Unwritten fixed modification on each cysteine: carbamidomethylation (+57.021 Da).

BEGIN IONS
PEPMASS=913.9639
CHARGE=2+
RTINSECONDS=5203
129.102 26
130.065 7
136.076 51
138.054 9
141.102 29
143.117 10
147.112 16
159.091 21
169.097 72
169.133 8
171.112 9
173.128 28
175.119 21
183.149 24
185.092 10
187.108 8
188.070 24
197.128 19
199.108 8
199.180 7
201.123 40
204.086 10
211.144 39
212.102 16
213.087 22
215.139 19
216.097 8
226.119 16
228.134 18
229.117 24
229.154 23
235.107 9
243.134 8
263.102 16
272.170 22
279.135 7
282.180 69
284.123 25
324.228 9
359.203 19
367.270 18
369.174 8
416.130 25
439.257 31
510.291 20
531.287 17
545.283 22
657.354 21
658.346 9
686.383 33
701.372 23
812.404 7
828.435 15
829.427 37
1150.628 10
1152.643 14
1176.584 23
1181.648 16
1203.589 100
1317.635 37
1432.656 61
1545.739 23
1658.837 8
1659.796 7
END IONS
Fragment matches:
y1 +R 175.119
y2 +P 272.170
y3 +S 359.203
y4 +W 545.283
y6 +GV 701.372
y7 +Q 829.427
y10 +PNY 1203.589
y11 +N 1317.635
y12 +D 1432.656
y13 +I 1545.739
y14 +L 1658.837
b2 +AP 169.097
b3 +L 282.180
b5 +ID 510.291
y7-NH3 812.404
a2 141.102
PL-CO internal 183.149
SP internal 185.092
ID-CO internal 201.123
PL internal 211.144
NP internal 212.102
ID internal 229.117
PLI internal 324.228
PLID internal 439.257
Imm-Y 136.076
Imm-W 159.091
Proposed sequence: APLIDNPNYQGVWSPR
Posterior probability: 0.99
Elemental formula: C83H123N23O24
Explained intensity: 59%
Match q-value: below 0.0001
Taxon: Danio rerio
Neutral mass: 1825.913 Da
Order taken from the database: A1-P2, P7-Y9, G11-V12

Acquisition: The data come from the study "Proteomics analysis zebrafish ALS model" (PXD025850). The sample analysed here came from Danio rerio. The protein sample was treated with trypsin for digestion. Tandem mass spectra were obtained on Q Exactive.